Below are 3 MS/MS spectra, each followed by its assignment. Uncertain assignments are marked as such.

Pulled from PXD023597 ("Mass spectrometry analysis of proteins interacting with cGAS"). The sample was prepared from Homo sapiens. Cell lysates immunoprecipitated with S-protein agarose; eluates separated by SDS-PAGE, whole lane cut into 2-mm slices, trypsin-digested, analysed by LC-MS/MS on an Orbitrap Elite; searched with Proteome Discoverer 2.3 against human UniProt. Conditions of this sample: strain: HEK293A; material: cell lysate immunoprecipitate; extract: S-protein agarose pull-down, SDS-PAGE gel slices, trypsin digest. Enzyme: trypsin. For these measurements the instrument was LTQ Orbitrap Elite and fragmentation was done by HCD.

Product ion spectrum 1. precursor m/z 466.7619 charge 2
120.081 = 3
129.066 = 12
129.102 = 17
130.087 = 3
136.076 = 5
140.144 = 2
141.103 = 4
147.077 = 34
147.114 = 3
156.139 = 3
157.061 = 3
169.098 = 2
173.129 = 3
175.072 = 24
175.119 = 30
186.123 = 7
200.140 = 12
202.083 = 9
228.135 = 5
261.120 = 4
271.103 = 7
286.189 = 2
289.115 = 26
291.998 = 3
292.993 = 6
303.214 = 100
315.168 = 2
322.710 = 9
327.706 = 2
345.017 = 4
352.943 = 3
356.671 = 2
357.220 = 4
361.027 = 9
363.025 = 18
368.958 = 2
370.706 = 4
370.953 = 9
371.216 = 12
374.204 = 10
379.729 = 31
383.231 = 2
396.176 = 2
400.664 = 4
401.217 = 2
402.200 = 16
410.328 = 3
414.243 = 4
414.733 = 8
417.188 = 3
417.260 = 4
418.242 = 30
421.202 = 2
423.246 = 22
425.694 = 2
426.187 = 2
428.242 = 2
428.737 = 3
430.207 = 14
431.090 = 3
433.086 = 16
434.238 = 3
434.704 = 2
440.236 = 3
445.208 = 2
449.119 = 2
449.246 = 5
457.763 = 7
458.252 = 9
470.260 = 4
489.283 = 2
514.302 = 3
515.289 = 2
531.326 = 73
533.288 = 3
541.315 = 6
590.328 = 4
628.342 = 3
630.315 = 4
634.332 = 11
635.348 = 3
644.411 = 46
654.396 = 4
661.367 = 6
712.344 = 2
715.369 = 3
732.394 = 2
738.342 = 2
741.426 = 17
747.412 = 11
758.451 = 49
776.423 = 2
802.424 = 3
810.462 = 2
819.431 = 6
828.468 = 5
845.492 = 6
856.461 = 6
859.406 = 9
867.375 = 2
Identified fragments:
mz,ion
175.119,y1 +R
303.214,y2 +K
418.242,y3 +D
531.326,y4 +I
644.411,y5 +L
322.710,y5++
758.451,y6 +N
379.729,y6++
845.492,y7 +S
423.246,y7++
175.072,b2 +SS
289.115,b3 +N
402.200,b4 +L
515.289,b5 +I
630.315,b6 +D
286.189,y2-NH3
401.217,y3-NH3
514.302,y4-NH3
741.426,y6-NH3
371.216,y6-NH3++
414.243,y7-H2O++
414.733,y7-NH3++
157.061,b2-H2O
271.103,b3-H2O
147.077,a2
261.120,a3
374.204,a4
458.252,parent-NH3++
200.140,internal NL-CO
202.083,internal SN
228.135,internal NL
315.168,internal SNL
Call: SSNLIDKR - confident

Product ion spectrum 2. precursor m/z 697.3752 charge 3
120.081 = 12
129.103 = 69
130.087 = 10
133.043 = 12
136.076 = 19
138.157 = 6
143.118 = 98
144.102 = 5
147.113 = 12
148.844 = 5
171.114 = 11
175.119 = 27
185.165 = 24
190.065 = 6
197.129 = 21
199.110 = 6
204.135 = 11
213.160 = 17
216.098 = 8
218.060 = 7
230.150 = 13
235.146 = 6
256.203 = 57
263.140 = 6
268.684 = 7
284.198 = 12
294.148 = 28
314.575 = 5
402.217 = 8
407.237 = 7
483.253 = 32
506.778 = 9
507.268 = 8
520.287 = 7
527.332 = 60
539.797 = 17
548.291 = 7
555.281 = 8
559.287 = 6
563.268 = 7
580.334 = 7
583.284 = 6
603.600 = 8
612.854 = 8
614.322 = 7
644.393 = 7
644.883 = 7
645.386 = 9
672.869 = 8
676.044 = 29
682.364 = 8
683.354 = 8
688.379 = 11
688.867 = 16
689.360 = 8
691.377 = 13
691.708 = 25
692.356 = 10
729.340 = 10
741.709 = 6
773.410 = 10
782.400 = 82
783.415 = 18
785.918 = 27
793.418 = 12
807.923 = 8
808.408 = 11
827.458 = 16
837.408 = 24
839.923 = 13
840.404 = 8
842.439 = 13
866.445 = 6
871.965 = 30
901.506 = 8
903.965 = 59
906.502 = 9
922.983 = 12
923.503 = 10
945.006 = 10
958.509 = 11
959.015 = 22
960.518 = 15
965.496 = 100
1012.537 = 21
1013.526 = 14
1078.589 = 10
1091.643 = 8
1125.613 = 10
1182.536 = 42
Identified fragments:
mz,ion
147.113,y1 +K
294.148,y2 +M(ox)
407.237,y3 +I
837.408,y7
965.496,y8 +K
483.253,y8++
1078.589,y9 +I
539.797,y9++
839.923,y14++
903.965,y15++ +K
960.518,y16++ +I
171.114,b1 +(cam)-I
284.198,b2 +I
1012.537,b8
506.778,b8++
1125.613,b9 +I
842.439,b14++
129.103,y1-H2O
130.087,y1-NH3
230.150,y2-CH4SO
773.410,y7-CH4SO
901.506,y8-CH4SO
807.923,y14-CH4SO++
871.965,y15-CH4SO++
143.118,a1
256.203,a2
676.044,parent-CH4SO+++
691.377,parent-H2O+++
691.708,parent-NH3+++
Call: (cam)-IIKEEINDIKDTDVIM(ox)K - likely

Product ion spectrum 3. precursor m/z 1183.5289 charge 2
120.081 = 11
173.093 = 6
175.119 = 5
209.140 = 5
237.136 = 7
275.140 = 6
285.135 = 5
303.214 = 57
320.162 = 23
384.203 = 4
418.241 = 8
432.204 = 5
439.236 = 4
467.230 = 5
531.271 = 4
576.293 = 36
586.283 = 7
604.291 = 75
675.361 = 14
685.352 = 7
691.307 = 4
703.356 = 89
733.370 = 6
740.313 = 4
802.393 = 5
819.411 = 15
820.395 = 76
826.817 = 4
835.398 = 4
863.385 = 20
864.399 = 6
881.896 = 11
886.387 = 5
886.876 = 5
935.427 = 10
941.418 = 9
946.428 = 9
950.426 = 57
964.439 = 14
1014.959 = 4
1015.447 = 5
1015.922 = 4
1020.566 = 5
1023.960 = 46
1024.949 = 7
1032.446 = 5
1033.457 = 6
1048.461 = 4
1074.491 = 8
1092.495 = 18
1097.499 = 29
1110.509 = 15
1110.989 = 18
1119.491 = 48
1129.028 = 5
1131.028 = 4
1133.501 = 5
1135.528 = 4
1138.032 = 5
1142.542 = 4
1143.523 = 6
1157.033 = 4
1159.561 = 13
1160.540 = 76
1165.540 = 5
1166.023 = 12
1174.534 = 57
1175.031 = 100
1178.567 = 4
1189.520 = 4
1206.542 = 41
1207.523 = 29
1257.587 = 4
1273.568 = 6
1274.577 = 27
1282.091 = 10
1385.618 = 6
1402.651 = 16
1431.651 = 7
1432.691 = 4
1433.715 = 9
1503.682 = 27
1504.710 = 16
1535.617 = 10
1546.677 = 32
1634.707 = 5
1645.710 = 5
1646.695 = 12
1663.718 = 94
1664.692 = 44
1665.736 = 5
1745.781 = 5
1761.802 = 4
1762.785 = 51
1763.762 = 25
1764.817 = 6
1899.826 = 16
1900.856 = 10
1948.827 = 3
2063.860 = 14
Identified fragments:
mz,ion
303.214,y2 +RK
418.241,y3 +D
733.370,y5 +Q(deam)W
820.395,y6 +S
935.427,y7 +D
1160.540,y9 +PQ
1274.577,y10 +N
1402.651,y11 +Q
1503.682,y12 +T
1663.718,y13 +C(cam)
1762.785,y14 +V
881.896,y14++
1899.826,y15 +H
950.426,y15++
1023.960,y16++ +F
1097.499,y17++ +F
173.093,b2 +TA
320.162,b3 +F
467.230,b4 +F
604.291,b5 +H
703.356,b6 +V
863.385,b7 +C(cam)
964.439,b8 +T
1092.495,b9 +Q
1206.542,b10 +N
1431.651,b12 +PQ
1546.677,b13 +D
1948.827,b16 +SQ(deam)W
2063.860,b17 +D
1032.446,b17++
802.393,y6-H2O
1143.523,y9-NH3
1385.618,y11-NH3
1645.710,y13-H2O
1646.695,y13-NH3
1745.781,y14-NH3
941.418,y15-H2O++
1014.959,y16-H2O++
1015.447,y16-NH3++
586.283,b5-H2O
685.352,b6-H2O
946.428,b8-H2O
1074.491,b9-H2O
1189.520,b10-NH3
439.236,a4
576.293,a5
675.361,a6
835.398,a7
1174.534,parent-H2O++
1175.031,parent-NH3++
209.140,internal HV-CO
237.136,internal HV
285.135,internal FH
384.203,internal FHV
432.204,internal FFH
531.271,internal FFHV
120.081,imm(F)
Call: TAFFHVC(cam)TQNPQDSQ(deam)WDRK - probable